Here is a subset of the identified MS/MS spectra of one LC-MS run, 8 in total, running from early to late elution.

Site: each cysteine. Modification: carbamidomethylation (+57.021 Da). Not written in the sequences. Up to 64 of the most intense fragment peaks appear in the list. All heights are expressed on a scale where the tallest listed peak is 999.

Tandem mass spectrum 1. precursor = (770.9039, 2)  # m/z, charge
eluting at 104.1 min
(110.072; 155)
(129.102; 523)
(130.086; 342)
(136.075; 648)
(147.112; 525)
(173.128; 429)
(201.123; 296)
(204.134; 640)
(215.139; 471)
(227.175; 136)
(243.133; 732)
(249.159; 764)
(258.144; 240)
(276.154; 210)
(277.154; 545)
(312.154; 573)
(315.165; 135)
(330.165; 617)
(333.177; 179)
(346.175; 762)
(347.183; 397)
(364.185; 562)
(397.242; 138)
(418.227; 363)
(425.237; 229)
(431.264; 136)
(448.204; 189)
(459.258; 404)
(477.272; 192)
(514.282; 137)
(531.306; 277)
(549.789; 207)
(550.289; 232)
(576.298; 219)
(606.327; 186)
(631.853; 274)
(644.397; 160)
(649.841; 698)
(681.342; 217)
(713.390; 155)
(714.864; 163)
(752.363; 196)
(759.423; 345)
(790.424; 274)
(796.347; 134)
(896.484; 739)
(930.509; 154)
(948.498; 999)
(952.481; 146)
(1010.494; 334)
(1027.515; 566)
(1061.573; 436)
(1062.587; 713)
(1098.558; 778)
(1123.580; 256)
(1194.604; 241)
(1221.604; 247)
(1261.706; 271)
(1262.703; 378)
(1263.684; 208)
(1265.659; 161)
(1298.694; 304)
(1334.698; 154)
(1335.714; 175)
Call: LESIAMHDIIAAEK
Est. probability: 0.99
Runners-up: none in contention
Mods: none
Cleavages seen: 12 of 13
Explained peaks:
(110.072; 155) = Imm-H
(129.102; 523) = y_1-H2O
(130.086; 342) = y_1-NH3
(136.075; 648) = unassigned
(147.112; 525) = y_1
(173.128; 429) = SI-CO internal
(201.123; 296) = SI internal
(204.134; 640) = unassigned
(215.139; 471) = a_2
(227.175; 136) = II internal
(243.133; 732) = b_2
(249.159; 764) = unassigned
(258.144; 240) = y_2-H2O
(276.154; 210) = y_2
(277.154; 545) = unassigned
(312.154; 573) = b_3-H2O
(315.165; 135) = unassigned
(330.165; 617) = b_3
(333.177; 179) = unassigned
(346.175; 762) = unassigned
(347.183; 397) = unassigned
(364.185; 562) = unassigned
(397.242; 138) = unassigned
(418.227; 363) = y_4
(425.237; 229) = b_4-H2O
(431.264; 136) = unassigned
(448.204; 189) = unassigned
(459.258; 404) = unassigned
(477.272; 192) = unassigned
(514.282; 137) = b_5
(531.306; 277) = y_5
(549.789; 207) = y_10^2
(550.289; 232) = y_10^2 isotope
(576.298; 219) = unassigned
(606.327; 186) = y_11^2
(631.853; 274) = unassigned
(644.397; 160) = y_6
(649.841; 698) = y_12^2
(681.342; 217) = unassigned
(713.390; 155) = unassigned
(714.864; 163) = unassigned
(752.363; 196) = unassigned
(759.423; 345) = y_7
(790.424; 274) = unassigned
(796.347; 134) = unassigned
(896.484; 739) = y_8
(930.509; 154) = unassigned
(948.498; 999) = unassigned
(952.481; 146) = unassigned
(1010.494; 334) = b_9
(1027.515; 566) = y_9
(1061.573; 436) = unassigned
(1062.587; 713) = unassigned
(1098.558; 778) = y_10
(1123.580; 256) = b_10
(1194.604; 241) = b_11
(1221.604; 247) = unassigned
(1261.706; 271) = unassigned
(1262.703; 378) = unassigned
(1263.684; 208) = unassigned
(1265.659; 161) = b_12
(1298.694; 304) = y_12
(1334.698; 154) = unassigned
(1335.714; 175) = unassigned

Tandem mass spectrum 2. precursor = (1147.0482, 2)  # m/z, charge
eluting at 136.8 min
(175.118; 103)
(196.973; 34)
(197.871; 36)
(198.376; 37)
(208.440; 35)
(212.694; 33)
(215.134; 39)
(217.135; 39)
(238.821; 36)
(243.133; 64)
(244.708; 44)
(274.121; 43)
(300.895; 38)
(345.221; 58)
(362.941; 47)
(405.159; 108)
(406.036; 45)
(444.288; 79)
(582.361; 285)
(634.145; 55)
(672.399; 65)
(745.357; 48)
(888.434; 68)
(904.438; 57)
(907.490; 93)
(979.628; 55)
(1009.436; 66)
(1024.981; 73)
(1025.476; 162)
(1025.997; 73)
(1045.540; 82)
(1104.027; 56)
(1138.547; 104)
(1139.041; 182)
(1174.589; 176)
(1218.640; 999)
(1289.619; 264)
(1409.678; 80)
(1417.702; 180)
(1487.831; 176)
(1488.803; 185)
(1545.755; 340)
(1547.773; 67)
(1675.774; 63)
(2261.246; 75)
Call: MLCLTEGAKDECNVVEVVAR
Est. probability: 0.99
Runners-up: none in contention
Mods: only the fixed ones
Cleavages seen: 12 of 19
Explained peaks:
(175.118; 103) = y_1
(196.973; 34) = unassigned
(197.871; 36) = unassigned
(198.376; 37) = unassigned
(208.440; 35) = unassigned
(212.694; 33) = unassigned
(215.134; 39) = unassigned
(217.135; 39) = a_2
(238.821; 36) = unassigned
(243.133; 64) = unassigned
(244.708; 44) = unassigned
(274.121; 43) = unassigned
(300.895; 38) = unassigned
(345.221; 58) = y_3
(362.941; 47) = unassigned
(405.159; 108) = b_3
(406.036; 45) = unassigned
(444.288; 79) = y_4
(582.361; 285) = unassigned
(634.145; 55) = unassigned
(672.399; 65) = y_6
(745.357; 48) = unassigned
(888.434; 68) = y_16^2
(904.438; 57) = unassigned
(907.490; 93) = unassigned
(979.628; 55) = unassigned
(1009.436; 66) = unassigned
(1024.981; 73) = y_18^2
(1025.476; 162) = y_18^2 isotope
(1025.997; 73) = unassigned
(1045.540; 82) = y_9
(1104.027; 56) = unassigned
(1138.547; 104) = p-NH3^2
(1139.041; 182) = p-NH3^2 isotope
(1174.589; 176) = y_10
(1218.640; 999) = unassigned
(1289.619; 264) = y_11
(1409.678; 80) = unassigned
(1417.702; 180) = y_12
(1487.831; 176) = unassigned
(1488.803; 185) = unassigned
(1545.755; 340) = y_14
(1547.773; 67) = unassigned
(1675.774; 63) = unassigned
(2261.246; 75) = unassigned

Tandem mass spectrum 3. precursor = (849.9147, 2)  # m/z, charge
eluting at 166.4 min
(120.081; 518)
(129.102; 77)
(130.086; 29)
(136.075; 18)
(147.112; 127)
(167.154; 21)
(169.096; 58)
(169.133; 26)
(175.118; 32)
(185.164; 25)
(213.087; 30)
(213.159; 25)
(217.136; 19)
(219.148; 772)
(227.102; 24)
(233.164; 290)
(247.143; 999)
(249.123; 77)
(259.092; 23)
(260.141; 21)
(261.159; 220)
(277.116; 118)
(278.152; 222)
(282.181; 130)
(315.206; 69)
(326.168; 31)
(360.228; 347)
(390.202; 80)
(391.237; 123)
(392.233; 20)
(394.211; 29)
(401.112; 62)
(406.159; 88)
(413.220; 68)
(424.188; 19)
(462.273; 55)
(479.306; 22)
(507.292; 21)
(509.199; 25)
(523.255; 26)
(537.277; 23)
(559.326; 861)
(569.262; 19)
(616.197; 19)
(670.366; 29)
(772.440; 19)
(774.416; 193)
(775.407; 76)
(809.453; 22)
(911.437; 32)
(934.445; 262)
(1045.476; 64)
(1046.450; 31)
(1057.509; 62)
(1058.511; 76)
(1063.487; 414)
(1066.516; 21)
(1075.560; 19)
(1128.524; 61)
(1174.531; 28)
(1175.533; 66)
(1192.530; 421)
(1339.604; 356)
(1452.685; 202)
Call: FVLFEECSQPALMK
Est. probability: 0.99
Runners-up: none in contention
Mods: only the fixed ones
Cleavages seen: 11 of 13
Explained peaks:
(120.081; 518) = Imm-F
(129.102; 77) = y_1-H2O
(130.086; 29) = y_1-NH3
(136.075; 18) = unassigned
(147.112; 127) = y_1
(167.154; 21) = unassigned
(169.096; 58) = PA internal
(169.133; 26) = unassigned
(175.118; 32) = unassigned
(185.164; 25) = VL-CO internal
(213.087; 30) = unassigned
(213.159; 25) = VL internal
(217.136; 19) = unassigned
(219.148; 772) = a_2
(227.102; 24) = unassigned
(233.164; 290) = LF-CO internal
(247.143; 999) = b_2
(249.123; 77) = FE-CO internal
(259.092; 23) = EE internal
(260.141; 21) = y_2-H2O
(261.159; 220) = LF internal
(277.116; 118) = FE internal
(278.152; 222) = y_2
(282.181; 130) = PAL internal
(315.206; 69) = unassigned
(326.168; 31) = unassigned
(360.228; 347) = b_3
(390.202; 80) = LFE internal
(391.237; 123) = y_3
(392.233; 20) = unassigned
(394.211; 29) = unassigned
(401.112; 62) = unassigned
(406.159; 88) = FEE internal
(413.220; 68) = PALM internal
(424.188; 19) = unassigned
(462.273; 55) = y_4
(479.306; 22) = unassigned
(507.292; 21) = b_4
(509.199; 25) = unassigned
(523.255; 26) = unassigned
(537.277; 23) = unassigned
(559.326; 861) = y_5
(569.262; 19) = unassigned
(616.197; 19) = unassigned
(670.366; 29) = unassigned
(772.440; 19) = unassigned
(774.416; 193) = y_7
(775.407; 76) = unassigned
(809.453; 22) = unassigned
(911.437; 32) = unassigned
(934.445; 262) = y_8
(1045.476; 64) = y_9-H2O
(1046.450; 31) = unassigned
(1057.509; 62) = unassigned
(1058.511; 76) = unassigned
(1063.487; 414) = y_9
(1066.516; 21) = unassigned
(1075.560; 19) = unassigned
(1128.524; 61) = unassigned
(1174.531; 28) = unassigned
(1175.533; 66) = unassigned
(1192.530; 421) = y_10
(1339.604; 356) = y_11
(1452.685; 202) = y_12

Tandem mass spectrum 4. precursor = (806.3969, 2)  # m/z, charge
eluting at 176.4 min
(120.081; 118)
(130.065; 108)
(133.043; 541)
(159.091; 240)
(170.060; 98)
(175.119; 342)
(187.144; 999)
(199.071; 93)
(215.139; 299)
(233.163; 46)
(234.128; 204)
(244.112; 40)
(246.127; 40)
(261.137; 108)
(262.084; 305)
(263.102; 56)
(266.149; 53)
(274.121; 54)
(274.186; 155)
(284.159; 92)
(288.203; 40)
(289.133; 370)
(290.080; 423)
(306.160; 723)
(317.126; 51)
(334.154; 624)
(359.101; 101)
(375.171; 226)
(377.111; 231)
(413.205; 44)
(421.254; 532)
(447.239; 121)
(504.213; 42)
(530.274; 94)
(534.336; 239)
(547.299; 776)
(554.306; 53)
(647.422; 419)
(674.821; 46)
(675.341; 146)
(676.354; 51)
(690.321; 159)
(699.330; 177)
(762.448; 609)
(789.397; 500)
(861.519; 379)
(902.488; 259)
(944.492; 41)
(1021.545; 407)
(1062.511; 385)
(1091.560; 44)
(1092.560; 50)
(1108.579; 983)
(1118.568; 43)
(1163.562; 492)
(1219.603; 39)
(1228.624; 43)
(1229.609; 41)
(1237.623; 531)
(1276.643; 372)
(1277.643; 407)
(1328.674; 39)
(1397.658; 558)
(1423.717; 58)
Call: TLCESCVDLLFVR
Est. probability: 0.99
Runners-up: none in contention
Mods: only the fixed ones
Cleavages seen: 11 of 12
Explained peaks:
(120.081; 118) = Imm-F
(130.065; 108) = unassigned
(133.043; 541) = Imm-C(cam)
(159.091; 240) = unassigned
(170.060; 98) = unassigned
(175.119; 342) = y_1
(187.144; 999) = a_2
(199.071; 93) = unassigned
(215.139; 299) = b_2
(233.163; 46) = unassigned
(234.128; 204) = unassigned
(244.112; 40) = unassigned
(246.127; 40) = LC-CO internal
(261.137; 108) = unassigned
(262.084; 305) = CE-CO internal
(263.102; 56) = unassigned
(266.149; 53) = unassigned
(274.121; 54) = LC internal
(274.186; 155) = y_2
(284.159; 92) = unassigned
(288.203; 40) = unassigned
(289.133; 370) = unassigned
(290.080; 423) = CE internal
(306.160; 723) = unassigned
(317.126; 51) = unassigned
(334.154; 624) = unassigned
(359.101; 101) = CES-H2O internal
(375.171; 226) = b_3
(377.111; 231) = CES internal
(413.205; 44) = unassigned
(421.254; 532) = y_3
(447.239; 121) = unassigned
(504.213; 42) = b_4
(530.274; 94) = unassigned
(534.336; 239) = y_4
(547.299; 776) = unassigned
(554.306; 53) = unassigned
(647.422; 419) = y_5
(674.821; 46) = unassigned
(675.341; 146) = unassigned
(676.354; 51) = unassigned
(690.321; 159) = y_11-H2O^2
(699.330; 177) = y_11^2
(762.448; 609) = y_6
(789.397; 500) = unassigned
(861.519; 379) = y_7
(902.488; 259) = unassigned
(944.492; 41) = unassigned
(1021.545; 407) = y_8
(1062.511; 385) = unassigned
(1091.560; 44) = y_9-NH3
(1092.560; 50) = y_9-NH3 isotope
(1108.579; 983) = y_9
(1118.568; 43) = unassigned
(1163.562; 492) = unassigned
(1219.603; 39) = y_10-H2O
(1228.624; 43) = unassigned
(1229.609; 41) = unassigned
(1237.623; 531) = y_10
(1276.643; 372) = unassigned
(1277.643; 407) = unassigned
(1328.674; 39) = unassigned
(1397.658; 558) = y_11
(1423.717; 58) = unassigned

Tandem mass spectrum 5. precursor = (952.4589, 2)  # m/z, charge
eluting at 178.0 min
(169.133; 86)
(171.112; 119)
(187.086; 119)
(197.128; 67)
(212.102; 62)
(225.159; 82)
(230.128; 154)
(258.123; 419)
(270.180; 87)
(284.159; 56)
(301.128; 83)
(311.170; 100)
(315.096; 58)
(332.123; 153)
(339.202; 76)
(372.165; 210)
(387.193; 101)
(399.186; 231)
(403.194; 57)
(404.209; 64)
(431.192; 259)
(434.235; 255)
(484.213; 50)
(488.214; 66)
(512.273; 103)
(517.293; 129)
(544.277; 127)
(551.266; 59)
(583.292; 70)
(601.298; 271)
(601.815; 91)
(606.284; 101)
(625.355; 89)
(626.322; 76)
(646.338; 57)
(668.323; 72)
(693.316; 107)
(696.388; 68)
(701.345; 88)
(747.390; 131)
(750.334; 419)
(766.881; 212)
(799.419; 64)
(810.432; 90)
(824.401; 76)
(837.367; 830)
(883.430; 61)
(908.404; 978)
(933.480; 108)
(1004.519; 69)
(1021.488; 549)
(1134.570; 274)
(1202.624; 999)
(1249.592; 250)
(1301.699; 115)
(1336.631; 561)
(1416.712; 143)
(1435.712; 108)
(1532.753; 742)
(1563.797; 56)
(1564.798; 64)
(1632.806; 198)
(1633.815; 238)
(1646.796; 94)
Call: AWNPVSDLLASGSGDSTAR
Est. probability: 0.99
Runners-up: none in contention
Mods: none
Cleavages seen: 13 of 18
Explained peaks:
(169.133; 86) = PV-CO internal
(171.112; 119) = unassigned
(187.086; 119) = unassigned
(197.128; 67) = PV internal
(212.102; 62) = NP internal
(225.159; 82) = unassigned
(230.128; 154) = a_2
(258.123; 419) = b_2
(270.180; 87) = unassigned
(284.159; 56) = PVS internal
(301.128; 83) = WN internal
(311.170; 100) = NPV internal
(315.096; 58) = unassigned
(332.123; 153) = unassigned
(339.202; 76) = unassigned
(372.165; 210) = b_3
(387.193; 101) = unassigned
(399.186; 231) = PVSD internal
(403.194; 57) = unassigned
(404.209; 64) = unassigned
(431.192; 259) = unassigned
(434.235; 255) = y_4
(484.213; 50) = unassigned
(488.214; 66) = unassigned
(512.273; 103) = PVSDL internal
(517.293; 129) = unassigned
(544.277; 127) = unassigned
(551.266; 59) = b_5-NH3
(583.292; 70) = unassigned
(601.298; 271) = unassigned
(601.815; 91) = unassigned
(606.284; 101) = y_6
(625.355; 89) = PVSDLL internal
(626.322; 76) = unassigned
(646.338; 57) = unassigned
(668.323; 72) = unassigned
(693.316; 107) = y_7
(696.388; 68) = unassigned
(701.345; 88) = unassigned
(747.390; 131) = unassigned
(750.334; 419) = y_8
(766.881; 212) = y_16^2
(799.419; 64) = unassigned
(810.432; 90) = unassigned
(824.401; 76) = unassigned
(837.367; 830) = y_9
(883.430; 61) = b_8
(908.404; 978) = y_10
(933.480; 108) = unassigned
(1004.519; 69) = unassigned
(1021.488; 549) = y_11
(1134.570; 274) = y_12
(1202.624; 999) = unassigned
(1249.592; 250) = y_13
(1301.699; 115) = unassigned
(1336.631; 561) = y_14
(1416.712; 143) = unassigned
(1435.712; 108) = y_15
(1532.753; 742) = y_16
(1563.797; 56) = unassigned
(1564.798; 64) = unassigned
(1632.806; 198) = unassigned
(1633.815; 238) = unassigned
(1646.796; 94) = y_17

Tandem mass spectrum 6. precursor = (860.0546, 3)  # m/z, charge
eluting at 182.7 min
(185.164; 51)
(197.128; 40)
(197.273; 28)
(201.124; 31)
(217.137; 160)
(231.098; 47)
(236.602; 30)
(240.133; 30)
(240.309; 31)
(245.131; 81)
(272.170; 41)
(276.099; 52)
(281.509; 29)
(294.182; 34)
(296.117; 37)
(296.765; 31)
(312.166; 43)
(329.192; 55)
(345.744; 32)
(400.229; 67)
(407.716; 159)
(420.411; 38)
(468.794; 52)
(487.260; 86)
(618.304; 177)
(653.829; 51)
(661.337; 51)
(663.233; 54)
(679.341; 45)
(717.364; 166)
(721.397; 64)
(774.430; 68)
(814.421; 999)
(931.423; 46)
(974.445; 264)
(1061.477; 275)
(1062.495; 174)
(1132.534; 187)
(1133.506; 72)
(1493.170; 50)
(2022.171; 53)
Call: MLYGTITEFCTEASCPVMSAGPR
Est. probability: 0.99
Runners-up: none in contention
Mods: only the fixed ones
Cleavages seen: 12 of 22
Explained peaks:
(185.164; 51) = unassigned
(197.128; 40) = PV internal
(197.273; 28) = unassigned
(201.124; 31) = unassigned
(217.137; 160) = a_2
(231.098; 47) = TE internal
(236.602; 30) = unassigned
(240.133; 30) = unassigned
(240.309; 31) = unassigned
(245.131; 81) = b_2
(272.170; 41) = y_2
(276.099; 52) = unassigned
(281.509; 29) = unassigned
(294.182; 34) = unassigned
(296.117; 37) = unassigned
(296.765; 31) = unassigned
(312.166; 43) = y_3-NH3
(329.192; 55) = y_3
(345.744; 32) = unassigned
(400.229; 67) = y_4
(407.716; 159) = y_8^2
(420.411; 38) = unassigned
(468.794; 52) = unassigned
(487.260; 86) = y_5
(618.304; 177) = y_6
(653.829; 51) = unassigned
(661.337; 51) = b_6-H2O
(663.233; 54) = unassigned
(679.341; 45) = b_6
(717.364; 166) = y_7
(721.397; 64) = unassigned
(774.430; 68) = unassigned
(814.421; 999) = y_8
(931.423; 46) = unassigned
(974.445; 264) = y_9
(1061.477; 275) = y_10
(1062.495; 174) = unassigned
(1132.534; 187) = y_11
(1133.506; 72) = unassigned
(1493.170; 50) = unassigned
(2022.171; 53) = unassigned

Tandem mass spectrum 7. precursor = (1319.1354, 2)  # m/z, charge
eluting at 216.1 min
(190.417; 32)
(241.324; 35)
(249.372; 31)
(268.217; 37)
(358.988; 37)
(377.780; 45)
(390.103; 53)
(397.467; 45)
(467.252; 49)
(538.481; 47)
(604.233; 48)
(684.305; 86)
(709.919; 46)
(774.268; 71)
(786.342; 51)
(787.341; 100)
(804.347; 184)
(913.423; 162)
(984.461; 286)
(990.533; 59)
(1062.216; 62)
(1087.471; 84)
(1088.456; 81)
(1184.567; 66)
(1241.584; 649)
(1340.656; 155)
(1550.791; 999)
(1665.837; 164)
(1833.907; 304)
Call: SLLTDCNPADPLVGSIATQYMTNR
Est. probability: 0.90
Runners-up: none in contention
Mods: only the fixed ones
Cleavages seen: 9 of 23
Explained peaks:
(190.417; 32) = unassigned
(241.324; 35) = unassigned
(249.372; 31) = unassigned
(268.217; 37) = unassigned
(358.988; 37) = unassigned
(377.780; 45) = unassigned
(390.103; 53) = DCN internal
(397.467; 45) = unassigned
(467.252; 49) = unassigned
(538.481; 47) = unassigned
(604.233; 48) = unassigned
(684.305; 86) = y_5
(709.919; 46) = unassigned
(774.268; 71) = unassigned
(786.342; 51) = b_7-H2O
(787.341; 100) = b_7-NH3
(804.347; 184) = b_7
(913.423; 162) = y_7
(984.461; 286) = y_8
(990.533; 59) = unassigned
(1062.216; 62) = unassigned
(1087.471; 84) = b_10
(1088.456; 81) = unassigned
(1184.567; 66) = y_10
(1241.584; 649) = y_11
(1340.656; 155) = y_12
(1550.791; 999) = y_14
(1665.837; 164) = y_15
(1833.907; 304) = y_17

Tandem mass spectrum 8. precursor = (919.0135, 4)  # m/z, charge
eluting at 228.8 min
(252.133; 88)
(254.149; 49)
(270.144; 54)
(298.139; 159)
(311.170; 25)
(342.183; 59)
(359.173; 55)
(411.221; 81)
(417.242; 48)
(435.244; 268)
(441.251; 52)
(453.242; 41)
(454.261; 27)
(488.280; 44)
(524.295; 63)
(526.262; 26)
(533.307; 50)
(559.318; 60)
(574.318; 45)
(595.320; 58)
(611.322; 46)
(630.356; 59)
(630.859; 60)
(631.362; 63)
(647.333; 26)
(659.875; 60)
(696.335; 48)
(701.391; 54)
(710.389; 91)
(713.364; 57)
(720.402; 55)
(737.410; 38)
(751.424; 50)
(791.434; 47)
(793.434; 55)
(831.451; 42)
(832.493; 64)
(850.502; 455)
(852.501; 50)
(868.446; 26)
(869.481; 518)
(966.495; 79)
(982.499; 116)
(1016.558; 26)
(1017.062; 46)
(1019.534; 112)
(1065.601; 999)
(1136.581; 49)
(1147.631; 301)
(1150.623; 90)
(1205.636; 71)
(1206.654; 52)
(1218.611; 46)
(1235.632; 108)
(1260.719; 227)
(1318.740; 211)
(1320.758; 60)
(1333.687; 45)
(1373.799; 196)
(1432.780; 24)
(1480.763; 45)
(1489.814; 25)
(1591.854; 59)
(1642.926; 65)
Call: LGPVSPSLVPAEILPTAPMLVTGNPGVPVPAAAAAAAQK
Est. probability: 0.90
Runners-up: none in contention
Mods: none
Cleavages seen: 17 of 38
Explained peaks:
(252.133; 88) = PTA-H2O internal
(254.149; 49) = GPV internal
(270.144; 54) = PTA internal
(298.139; 159) = PAE internal
(311.170; 25) = PAAA internal
(342.183; 59) = PML internal
(359.173; 55) = unassigned
(411.221; 81) = PAEI internal
(417.242; 48) = y_4
(435.244; 268) = y_10^2
(441.251; 52) = PMLV internal
(453.242; 41) = PAAAAA internal
(454.261; 27) = b_5
(488.280; 44) = y_5
(524.295; 63) = unassigned
(526.262; 26) = unassigned
(533.307; 50) = y_12^2
(559.318; 60) = y_6
(574.318; 45) = y_13-NH3^2
(595.320; 58) = unassigned
(611.322; 46) = PTAPML internal
(630.356; 59) = y_7
(630.859; 60) = unassigned
(631.362; 63) = unassigned
(647.333; 26) = unassigned
(659.875; 60) = y_15^2
(696.335; 48) = unassigned
(701.391; 54) = y_8
(710.389; 91) = unassigned
(713.364; 57) = unassigned
(720.402; 55) = unassigned
(737.410; 38) = unassigned
(751.424; 50) = b_8
(791.434; 47) = unassigned
(793.434; 55) = unassigned
(831.451; 42) = unassigned
(832.493; 64) = b_9-H2O
(850.502; 455) = b_9
(852.501; 50) = unassigned
(868.446; 26) = unassigned
(869.481; 518) = y_10
(966.495; 79) = unassigned
(982.499; 116) = unassigned
(1016.558; 26) = unassigned
(1017.062; 46) = unassigned
(1019.534; 112) = unassigned
(1065.601; 999) = y_12
(1136.581; 49) = unassigned
(1147.631; 301) = b_12
(1150.623; 90) = y_25^2
(1205.636; 71) = unassigned
(1206.654; 52) = unassigned
(1218.611; 46) = unassigned
(1235.632; 108) = unassigned
(1260.719; 227) = b_13
(1318.740; 211) = y_15
(1320.758; 60) = unassigned
(1333.687; 45) = unassigned
(1373.799; 196) = b_14
(1432.780; 24) = y_16
(1480.763; 45) = unassigned
(1489.814; 25) = y_17
(1591.854; 59) = unassigned
(1642.926; 65) = b_17

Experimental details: The sample comes from Homo sapiens. Sample conditions: strain: K562; treatment: none (nuclear proteome); extract: nuclear extract, FASP digest; method: label-free, SAX fractionation; fraction: SAX pH 6. The spectra were recorded with HCD fragmentation.